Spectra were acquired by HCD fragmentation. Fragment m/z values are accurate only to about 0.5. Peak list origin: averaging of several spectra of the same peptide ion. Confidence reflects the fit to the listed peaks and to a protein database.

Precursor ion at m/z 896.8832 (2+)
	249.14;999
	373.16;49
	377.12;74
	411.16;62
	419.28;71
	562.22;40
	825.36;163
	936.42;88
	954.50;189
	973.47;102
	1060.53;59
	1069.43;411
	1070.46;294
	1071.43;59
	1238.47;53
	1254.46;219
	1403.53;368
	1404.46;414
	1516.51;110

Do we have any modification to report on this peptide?
Yes, modified as follows: methylthio (MMTS) blocking on C4.

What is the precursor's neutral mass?
1791.752 Da; that is (m/z − 1.00728) times 2.

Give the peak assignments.
249.14: a2 | 373.16: b3-17 | 411.16: y3 | 825.36: y7 | 936.42: y8-18 | 954.50: y8 | 1069.43: y9 | 1070.46: y9 13C | 1254.46: y11 | 1403.53: y12 | 1516.51: y13

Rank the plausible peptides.
YLLC[+45.9877]NADEMEPGTYK - firm

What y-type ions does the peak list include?
y3, y7, y8, y9, y11, y12 and y13.